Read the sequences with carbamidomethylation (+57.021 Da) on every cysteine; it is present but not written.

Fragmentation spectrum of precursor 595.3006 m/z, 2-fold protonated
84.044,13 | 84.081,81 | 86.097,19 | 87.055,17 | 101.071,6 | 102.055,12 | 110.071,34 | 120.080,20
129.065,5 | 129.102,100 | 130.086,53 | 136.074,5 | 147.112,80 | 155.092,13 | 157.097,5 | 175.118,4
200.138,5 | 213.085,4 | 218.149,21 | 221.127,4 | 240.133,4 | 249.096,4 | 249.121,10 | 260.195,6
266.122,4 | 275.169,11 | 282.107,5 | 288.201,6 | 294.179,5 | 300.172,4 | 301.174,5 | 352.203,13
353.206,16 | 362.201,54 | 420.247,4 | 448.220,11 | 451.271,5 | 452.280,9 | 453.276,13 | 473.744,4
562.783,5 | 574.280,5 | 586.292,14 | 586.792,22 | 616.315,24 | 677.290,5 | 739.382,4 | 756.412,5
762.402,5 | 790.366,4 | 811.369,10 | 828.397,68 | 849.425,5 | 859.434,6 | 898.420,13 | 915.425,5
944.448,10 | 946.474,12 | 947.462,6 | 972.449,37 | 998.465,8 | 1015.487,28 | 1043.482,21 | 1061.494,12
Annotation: 147.112 [y1 +K]; 218.149 [y2 +A]; 275.169 [y3 +G]; 362.201 [y4 +S]; 574.280 [y6 +PD]; 616.315 [b5]; 828.397 [b7 +PD]; 915.425 [b8 +S]; 972.449 [b9 +G]; 1043.482 [b10 +A]; 129.102 [y1-H2O]; 130.086 [y1-NH3]; 200.138 [y2-H2O]; 790.366 [y8-H2O]; 1015.487 [y10-H2O]; 811.369 [b7-NH3]; 944.448 [a9]; 586.292 [precursor-H2O++]; 586.792 [precursor-NH3++]; 129.065 [GA internal]; 213.085 [PD internal]; 84.044 [immonium Q-NH3]; 84.081 [immonium K-NH3]; 101.071 [immonium Q]; 120.080 [immonium F]
Match: RPQFSPDSGAK
Match confidence: very strong, 99%
Runners-up: none
Modified residues: none; Backbone bonds with an ion: 5 of 10; Source protein: OCIA domain-containing protein (MEDL_19225, A0A8S3R6L1); Protein positions: 270-280; Protein's organism: Mytilus edulis

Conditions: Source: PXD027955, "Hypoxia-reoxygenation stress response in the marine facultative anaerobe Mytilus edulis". Sample organism: Mytilus edulis. Digestive gland mitochondria; Pro-Q Diamond phosphoprotein enrichment; short SDS-PAGE, in-gel reduction, alkylation, trypsin digestion, StageTip cleanup; nano-LC reversed phase ESI-MS/MS on Q Exactive Plus, label-free. Protein digestion was performed with trypsin.